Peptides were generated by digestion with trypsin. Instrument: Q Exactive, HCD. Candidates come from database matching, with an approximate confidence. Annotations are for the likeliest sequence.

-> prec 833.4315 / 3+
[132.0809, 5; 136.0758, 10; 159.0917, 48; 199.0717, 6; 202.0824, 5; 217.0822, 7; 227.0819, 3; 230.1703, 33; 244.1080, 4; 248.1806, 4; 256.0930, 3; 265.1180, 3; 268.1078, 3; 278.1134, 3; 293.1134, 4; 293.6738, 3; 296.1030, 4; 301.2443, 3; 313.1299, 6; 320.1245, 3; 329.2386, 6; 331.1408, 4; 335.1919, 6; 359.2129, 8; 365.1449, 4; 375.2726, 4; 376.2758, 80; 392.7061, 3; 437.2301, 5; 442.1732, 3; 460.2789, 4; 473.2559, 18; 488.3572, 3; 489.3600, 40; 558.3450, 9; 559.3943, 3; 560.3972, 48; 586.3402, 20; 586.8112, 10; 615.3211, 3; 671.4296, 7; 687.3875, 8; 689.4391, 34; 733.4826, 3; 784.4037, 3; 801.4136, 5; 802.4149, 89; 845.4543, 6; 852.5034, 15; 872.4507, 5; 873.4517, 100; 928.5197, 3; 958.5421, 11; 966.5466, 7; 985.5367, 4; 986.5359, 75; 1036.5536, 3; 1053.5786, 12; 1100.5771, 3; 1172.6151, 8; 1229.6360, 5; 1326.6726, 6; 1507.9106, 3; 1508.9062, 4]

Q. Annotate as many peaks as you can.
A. y(1)+ +K[+229.1629] at 376.2758 | y(2)+ +I at 489.3600 | y(3)+ +A at 560.3972 | y(4)+ +E at 689.4391 | y(5)+ +Y at 852.5034 | y(6)+ +N at 966.5466 | y(7)+ +S at 1053.5786 | y(10)+ +GSE at 1326.6726 | b(1)+ +[+229.1629]-E at 359.2129 | b(2)+ +N at 473.2559 | b(3)+ +I at 586.3402 | b(4)+ +T at 687.3875 | b(5)+ +D at 802.4149 | b(6)+ +A at 873.4517 | b(7)+ +I at 986.5359 | b(8)+ +W at 1172.6151 | b(9)+ +G at 1229.6360 | y(4)-H2O+ at 671.4296 | y(7)-NH3+ at 1036.5536 | b(5)-H2O+ at 784.4037 | a(3)+ at 558.3450 | a(6)+ at 845.4543 | a(7)+ at 958.5421 | internal-TD-H2O at 199.0717 | internal-SN at 202.0824 | internal-TD at 217.0822 | internal-WG at 244.1080 | internal-YE-CO at 265.1180 | internal-NY at 278.1134 | internal-YE at 293.1134 | internal-WGS-H2O at 313.1299 | internal-WGS at 331.1408 | internal-SNY at 365.1449 | Imm-Y at 136.0758 | Imm-W at 159.0917 | cleaved tag at 230.1703

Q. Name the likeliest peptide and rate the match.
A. [+229.1629]-ENITDAIWGSESNYEAIK[+229.1629]
Match confidence: very strong, 99%

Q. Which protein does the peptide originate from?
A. Nuclear pore complex protein Nup133 (NUP133, Q8WUM0), residues 318 to 335.